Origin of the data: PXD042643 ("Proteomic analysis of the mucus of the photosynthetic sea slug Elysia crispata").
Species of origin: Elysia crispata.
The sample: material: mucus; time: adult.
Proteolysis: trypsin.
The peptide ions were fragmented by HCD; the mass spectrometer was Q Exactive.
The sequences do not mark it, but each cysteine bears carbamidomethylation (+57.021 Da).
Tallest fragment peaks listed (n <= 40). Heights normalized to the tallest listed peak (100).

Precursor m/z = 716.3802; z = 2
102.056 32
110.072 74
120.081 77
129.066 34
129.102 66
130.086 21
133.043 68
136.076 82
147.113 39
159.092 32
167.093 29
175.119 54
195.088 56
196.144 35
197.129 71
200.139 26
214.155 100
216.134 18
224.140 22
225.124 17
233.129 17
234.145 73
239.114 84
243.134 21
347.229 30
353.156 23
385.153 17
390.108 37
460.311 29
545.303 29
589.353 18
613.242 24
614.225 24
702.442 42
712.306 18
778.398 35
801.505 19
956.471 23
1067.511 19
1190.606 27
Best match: QICNDVLELLSK
Confidence: 99%
Mods: only the fixed ones; Precursor mass error: +1.3 ppm; Intensity explained: 49%; Backbone bonds with an ion: 8 of 11; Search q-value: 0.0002; From protein: 14-3-3 domain-containing protein (RRG08_018523, A0AAE1CXE9)
Ions assigned:
102.056 32 imm(E)
110.072 74 ?
120.081 77 ?
129.066 34 ?
129.102 66 y1-H2O
130.086 21 y1-NH3
133.043 68 imm(C(cam))
136.076 82 ?
147.113 39 y1
159.092 32 ?
167.093 29 ?
175.119 54 ?
195.088 56 ?
196.144 35 ?
197.129 71 ?
200.139 26 ?
214.155 100 a2
216.134 18 y2-H2O
224.140 22 b2-H2O
225.124 17 b2-NH3
233.129 17 ?
234.145 73 y2
239.114 84 ?
243.134 21 ?
347.229 30 y3
353.156 23 ?
385.153 17 b3-NH3
390.108 37 int. CND
460.311 29 y4
545.303 29 ?
589.353 18 y5
613.242 24 b5-H2O
614.225 24 b5-NH3
702.442 42 y6
712.306 18 b6-H2O
778.398 35 ?
801.505 19 y7
956.471 23 ?
1067.511 19 b9-H2O
1190.606 27 y10